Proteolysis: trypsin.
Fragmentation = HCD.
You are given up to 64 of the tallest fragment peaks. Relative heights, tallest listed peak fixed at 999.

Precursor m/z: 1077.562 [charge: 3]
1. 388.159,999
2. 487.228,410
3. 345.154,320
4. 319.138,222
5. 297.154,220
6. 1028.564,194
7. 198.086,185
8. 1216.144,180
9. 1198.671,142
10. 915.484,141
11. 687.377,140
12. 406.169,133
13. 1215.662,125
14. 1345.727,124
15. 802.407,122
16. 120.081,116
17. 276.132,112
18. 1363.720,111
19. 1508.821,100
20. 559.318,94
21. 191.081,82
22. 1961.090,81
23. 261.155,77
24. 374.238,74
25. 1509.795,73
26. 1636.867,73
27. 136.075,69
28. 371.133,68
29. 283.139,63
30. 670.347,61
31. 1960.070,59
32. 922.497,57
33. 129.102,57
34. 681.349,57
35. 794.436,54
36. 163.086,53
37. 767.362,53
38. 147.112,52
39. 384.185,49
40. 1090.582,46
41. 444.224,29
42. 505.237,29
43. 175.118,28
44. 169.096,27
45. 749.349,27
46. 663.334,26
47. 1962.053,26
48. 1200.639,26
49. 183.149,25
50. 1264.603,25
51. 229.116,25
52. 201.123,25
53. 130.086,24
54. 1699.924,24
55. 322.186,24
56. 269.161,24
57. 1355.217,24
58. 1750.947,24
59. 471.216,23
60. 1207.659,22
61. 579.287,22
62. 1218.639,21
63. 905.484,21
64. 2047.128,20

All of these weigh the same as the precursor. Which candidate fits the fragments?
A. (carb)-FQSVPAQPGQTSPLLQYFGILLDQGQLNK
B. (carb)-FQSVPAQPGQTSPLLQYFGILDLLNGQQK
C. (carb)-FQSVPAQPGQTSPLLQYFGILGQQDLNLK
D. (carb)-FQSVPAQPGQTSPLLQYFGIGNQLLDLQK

Answer: A ((carb)-FQSVPAQPGQTSPLLQYFGILLDQGQLNK).

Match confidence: confident, 99%
Assigned peaks:
120.081,Imm-F
129.102,y1-H2O+
130.086,y1-NH3+
136.075,Imm-Y
147.112,y1+
163.086,a1+
169.096,internal PA
191.081,b1+
201.123,internal LD-CO
229.116,internal LD
261.155,y2+
283.139,internal QPG
297.154,internal PAQ
319.138,b2+
374.238,y3+
384.185,internal PGQT
388.159,b3-H2O+
406.169,b3+
471.216,internal PGQTS
487.228,b4-H2O+
505.237,b4+
559.318,y5+
579.287,internal PAQPGQ
670.347,y6-NH3+
687.377,y6+
802.407,y7+
915.484,y8+
1028.564,y9+
1198.671,y11+
1215.662,y22++
1345.727,y12+
1355.217,y25-NH3++
1363.720,y25++
1508.821,y13+
1636.867,y14+
1960.070,y17+
2047.128,y18+